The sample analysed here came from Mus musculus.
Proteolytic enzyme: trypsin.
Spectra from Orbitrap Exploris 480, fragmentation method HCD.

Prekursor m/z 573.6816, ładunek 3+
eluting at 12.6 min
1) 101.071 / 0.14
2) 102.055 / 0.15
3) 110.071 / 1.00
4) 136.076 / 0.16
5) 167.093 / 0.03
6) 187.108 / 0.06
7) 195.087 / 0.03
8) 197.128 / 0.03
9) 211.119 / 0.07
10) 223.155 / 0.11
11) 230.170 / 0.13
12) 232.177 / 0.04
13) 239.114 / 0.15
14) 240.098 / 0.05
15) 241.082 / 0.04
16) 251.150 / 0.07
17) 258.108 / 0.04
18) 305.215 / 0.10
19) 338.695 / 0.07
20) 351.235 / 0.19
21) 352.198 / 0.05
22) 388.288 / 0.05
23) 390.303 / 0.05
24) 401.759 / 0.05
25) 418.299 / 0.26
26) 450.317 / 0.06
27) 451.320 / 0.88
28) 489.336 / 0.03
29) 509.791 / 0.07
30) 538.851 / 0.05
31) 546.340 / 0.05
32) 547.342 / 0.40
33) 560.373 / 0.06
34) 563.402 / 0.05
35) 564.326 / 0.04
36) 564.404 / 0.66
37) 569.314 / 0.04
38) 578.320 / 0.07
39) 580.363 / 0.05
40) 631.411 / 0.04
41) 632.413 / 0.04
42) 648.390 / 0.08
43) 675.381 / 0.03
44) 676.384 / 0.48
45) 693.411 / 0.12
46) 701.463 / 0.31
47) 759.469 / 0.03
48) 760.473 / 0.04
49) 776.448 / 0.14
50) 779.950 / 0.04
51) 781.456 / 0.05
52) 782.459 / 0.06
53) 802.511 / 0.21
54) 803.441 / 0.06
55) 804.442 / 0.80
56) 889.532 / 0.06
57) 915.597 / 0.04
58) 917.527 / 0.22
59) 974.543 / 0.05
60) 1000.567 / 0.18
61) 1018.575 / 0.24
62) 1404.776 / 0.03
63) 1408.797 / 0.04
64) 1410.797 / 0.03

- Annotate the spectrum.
  y1 +K[+304.2071] (451.320) | y2 +I (564.404) | y3 +H (701.463) | y3^2 (351.235) | y4 +T (802.511) | y4^2 (401.759) | y5 +I (915.597) | b1 +[+304.2071]-L (418.299) | b2 +E (547.342) | b3 +E (676.384) | b4 +Q (804.442) | b5 +I (917.527) | b6 +T (1018.575) | b7^2 +H (578.320) | b6-18 (1000.567) | b7-18^2 (569.314) | a1 (390.303) | a3 (648.390) | a4 (776.448) | a5 (889.532) | internal-TH-28 (211.119) | internal-HI-28 (223.155) | internal-TH (239.114) | internal-EQ-18 (240.098) | internal-HI (251.150) | internal-EQ (258.108) | internal-ITH (352.198) | immonium Q (101.071) | immonium E (102.055) | immonium H (110.071) | whole tag (305.215)

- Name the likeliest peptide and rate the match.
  {"[+304.2071]-LEEQITHIK[+304.2071]": "almost certain, 99%"}